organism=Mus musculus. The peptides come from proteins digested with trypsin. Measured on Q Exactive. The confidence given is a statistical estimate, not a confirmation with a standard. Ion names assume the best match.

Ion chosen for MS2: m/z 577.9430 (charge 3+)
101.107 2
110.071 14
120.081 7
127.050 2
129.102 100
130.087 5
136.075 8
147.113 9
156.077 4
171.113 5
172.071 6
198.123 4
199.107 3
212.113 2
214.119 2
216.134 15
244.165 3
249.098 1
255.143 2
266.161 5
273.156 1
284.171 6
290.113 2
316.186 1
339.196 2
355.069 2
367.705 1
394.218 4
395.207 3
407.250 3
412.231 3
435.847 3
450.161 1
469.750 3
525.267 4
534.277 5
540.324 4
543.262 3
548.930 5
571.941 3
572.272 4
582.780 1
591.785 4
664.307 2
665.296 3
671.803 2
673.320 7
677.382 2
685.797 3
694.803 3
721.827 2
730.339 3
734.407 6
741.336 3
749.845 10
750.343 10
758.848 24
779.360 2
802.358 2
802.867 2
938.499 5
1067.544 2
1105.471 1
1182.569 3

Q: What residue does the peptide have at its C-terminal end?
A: Lysine, K.

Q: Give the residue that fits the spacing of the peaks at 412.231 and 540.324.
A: The observed gap, 128.093, agrees with the residue mass of lysine (K), 128.095.

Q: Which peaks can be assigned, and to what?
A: 147.113 [y_1], 284.171 [y_2], 412.231 [y_3], 540.324 [y_4], 677.382 [y_5], 339.196 [y_5++], 734.407 [y_6], 367.705 [y_6++], 938.499 [y_8], 469.750 [y_8++], 1067.544 [y_9], 534.277 [y_9++], 1182.569 [y_10], 591.785 [y_10++], 673.320 [y_11++], 730.339 [y_12++], 758.848 [y_13++], 548.930 [y_14+++], 216.134 [b_2], 273.156 [b_3], 665.296 [b_6], 129.102 [y_1-H2O], 130.087 [y_1-NH3], 266.161 [y_2-H2O], 394.218 [y_3-H2O], 395.207 [y_3-NH3], 525.267 [y_9-H2O++], 582.780 [y_10-H2O++], 664.307 [y_11-H2O++], 721.827 [y_12-NH3++], 749.845 [y_13-H2O++], 750.343 [y_13-NH3++], 198.123 [b_2-H2O], 199.107 [b_2-NH3], 255.143 [b_3-H2O], 571.941 [precursor-H2O+++], 572.272 [precursor-NH3+++], 172.071 [GN internal], 450.161 [GNYD internal], 101.107 [immonium K], 110.071 [immonium H], 120.081 [immonium F], 136.075 [immonium Y]

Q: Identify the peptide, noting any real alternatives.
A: SKGNYDEGFGHKQHK 99%